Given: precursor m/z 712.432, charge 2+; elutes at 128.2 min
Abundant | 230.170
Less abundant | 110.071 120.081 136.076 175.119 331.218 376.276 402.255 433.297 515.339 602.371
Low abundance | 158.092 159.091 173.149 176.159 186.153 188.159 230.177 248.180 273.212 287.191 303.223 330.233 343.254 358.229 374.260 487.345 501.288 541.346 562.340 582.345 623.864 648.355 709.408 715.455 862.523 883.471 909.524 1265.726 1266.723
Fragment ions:
120.081  immonium F
230.170  whole tag
303.223  a1+
331.218  b1+
374.260  a2+
376.276  y1+
402.255  b2+
433.297  y2+
487.345  a3+
515.339  b3+
562.340  y3+
602.371  b4+
709.408  y4+
715.455  b5+
862.523  b6+
909.524  y6+
Call: [TMT6plex]-TAISLFEGK[TMT6plex] 99%
Modifications: a TMT 6/10/11-plex tag on the N-terminus and a TMT 6/10/11-plex tag on K9
Calculated monoisotopic mass: 1422.8488 Da
Share of listed intensity explained: 62%
Observed mass: 1422.849 Da
Order not shown by the fragments: none

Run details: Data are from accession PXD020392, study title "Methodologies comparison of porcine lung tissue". Sample species: Sus scrofa domesticus. The sample: material: lung tissue; tmt mix: control and hydrogen sulfide inhalation lung samples; fraction: fraction 4. The protein sample was treated with trypsin for digestion. Spectra from Orbitrap Fusion Lumos, fragmentation method HCD.